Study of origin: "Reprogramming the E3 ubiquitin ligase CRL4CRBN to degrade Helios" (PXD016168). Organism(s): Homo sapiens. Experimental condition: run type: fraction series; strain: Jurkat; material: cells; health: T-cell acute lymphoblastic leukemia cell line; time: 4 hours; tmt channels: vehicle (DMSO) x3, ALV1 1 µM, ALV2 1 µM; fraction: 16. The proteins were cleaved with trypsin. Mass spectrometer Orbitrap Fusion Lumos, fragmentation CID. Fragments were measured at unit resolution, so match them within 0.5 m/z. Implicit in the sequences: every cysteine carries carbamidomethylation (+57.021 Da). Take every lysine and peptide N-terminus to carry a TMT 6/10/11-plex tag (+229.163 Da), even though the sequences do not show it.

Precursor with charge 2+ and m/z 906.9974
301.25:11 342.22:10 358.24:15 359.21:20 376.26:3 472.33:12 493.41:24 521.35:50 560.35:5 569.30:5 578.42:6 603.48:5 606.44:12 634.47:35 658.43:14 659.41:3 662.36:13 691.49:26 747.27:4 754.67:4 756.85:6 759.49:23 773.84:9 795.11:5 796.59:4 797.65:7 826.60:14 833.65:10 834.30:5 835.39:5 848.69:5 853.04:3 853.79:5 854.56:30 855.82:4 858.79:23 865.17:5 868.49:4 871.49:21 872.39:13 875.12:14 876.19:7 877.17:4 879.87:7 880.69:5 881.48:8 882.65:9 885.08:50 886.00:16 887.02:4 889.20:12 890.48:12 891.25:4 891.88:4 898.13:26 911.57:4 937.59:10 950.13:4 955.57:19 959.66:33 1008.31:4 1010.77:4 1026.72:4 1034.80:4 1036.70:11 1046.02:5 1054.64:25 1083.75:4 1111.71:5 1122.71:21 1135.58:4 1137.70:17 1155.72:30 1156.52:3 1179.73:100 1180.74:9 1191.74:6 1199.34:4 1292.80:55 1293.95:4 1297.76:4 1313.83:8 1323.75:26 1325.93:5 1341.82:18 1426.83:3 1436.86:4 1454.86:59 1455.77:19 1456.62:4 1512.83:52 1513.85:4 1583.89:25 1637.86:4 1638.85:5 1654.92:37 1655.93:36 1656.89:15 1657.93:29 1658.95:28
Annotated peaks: y_3 +PSR = 359.21; y_4 +L = 472.33; y_5 +W = 658.43; y_6 +T = 759.49; y_8 +TV = 959.66; y_9 +Y = 1122.71; y_10 +G = 1179.73; y_11 +L = 1292.80; y_13 +GY = 1512.83; b_1 +A = 301.25; b_2 +G = 358.24; b_3 +Y = 521.35; b_4 +L = 634.47; b_5 +G = 691.49; b_6 +Y = 854.56; b_7 +T = 955.57; b_8 +V = 1054.64; b_9 +T = 1155.72; b_10 +W = 1341.82; b_11 +L = 1454.86; b_13 +PS = 1638.85; y_3-NH3 = 342.22; b_7-H2O = 937.59; b_8-H2O = 1036.70; b_9-H2O = 1137.70; b_10-H2O = 1323.75; b_11-H2O = 1436.86; a_3 = 493.41; a_4 = 606.44; a_6 = 826.60; a_8 = 1026.72; a_10 = 1313.83; a_11 = 1426.83; prec-H2O++ = 898.13; y_5 isotope = 659.41; b_9 isotope = 1156.52; y_10 isotope = 1180.74; y_11 isotope = 1293.95; y_13 isotope = 1513.85
Sequences that fit: {"AGYLGYTVTWLPSR": "almost certain, 99%"}
Calculated monoisotopic mass: 1811.9773 Da
Matched intensity: 59%
Bonds covered: 12 of 13
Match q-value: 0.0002
Residues whose order the peaks leave open: P12-S13